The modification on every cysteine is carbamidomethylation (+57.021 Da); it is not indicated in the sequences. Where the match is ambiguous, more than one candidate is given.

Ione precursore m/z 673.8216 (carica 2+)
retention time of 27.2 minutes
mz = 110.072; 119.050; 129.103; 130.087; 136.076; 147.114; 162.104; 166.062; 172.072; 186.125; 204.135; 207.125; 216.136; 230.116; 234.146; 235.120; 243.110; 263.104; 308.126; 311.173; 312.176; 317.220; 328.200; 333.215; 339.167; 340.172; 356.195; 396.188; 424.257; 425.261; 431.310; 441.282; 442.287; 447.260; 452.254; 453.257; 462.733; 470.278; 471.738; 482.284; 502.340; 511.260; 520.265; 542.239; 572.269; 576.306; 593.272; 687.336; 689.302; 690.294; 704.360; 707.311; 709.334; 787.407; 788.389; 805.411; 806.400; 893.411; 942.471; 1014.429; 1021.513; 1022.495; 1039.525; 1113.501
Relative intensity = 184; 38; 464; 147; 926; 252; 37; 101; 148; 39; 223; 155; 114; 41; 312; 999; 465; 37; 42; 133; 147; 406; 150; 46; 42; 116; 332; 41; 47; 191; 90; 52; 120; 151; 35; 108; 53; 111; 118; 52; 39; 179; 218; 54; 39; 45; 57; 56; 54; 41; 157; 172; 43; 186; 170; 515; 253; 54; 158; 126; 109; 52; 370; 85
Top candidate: SGYPHTQENVSK (confident, 99%)
Chemical formula: C57H87N17O21 | Theoretical neutral mass: 1345.6262 Da | Error: +1.8 ppm | Backbone bonds with an ion: 9 of 11 | Protein: GTPase IMAP family member 8 (GIMAP8, Q8ND71) | Position in protein: 631-642 | Neutral mass: 1345.629 Da | Order not fixed by the main ion series: S1-Y3
Ions assigned: 147.11: y1 | 234.15: y2 | 333.22: y3 | 447.26: y4 | 576.31: y5 | 704.36: y6 | 805.41: y7 | 942.47: y8 | 471.74: y8(2+) | 1039.53: y9 | 520.27: y9(2+) | 308.13: b3 | 542.24: b5 | 1014.43: b9 | 1113.50: b10 | 129.10: y1-H2O | 130.09: y1-NH3 | 216.14: y2-H2O | 687.34: y6-NH3 | 787.41: y7-H2O | 788.39: y7-NH3 | 462.73: y8-H2O(2+) | 1021.51: y9-H2O | 1022.50: y9-NH3 | 511.26: y9-H2O(2+) | 207.13: int(PH-CO) | 230.12: int(TQ) | 235.12: int(PH) | 593.27: int(PHTQE) | 707.31: int(PHTQEN) | 110.07: imm H | 136.08: imm Y

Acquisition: Derived from Homo sapiens. Ion dissociation was performed by HCD.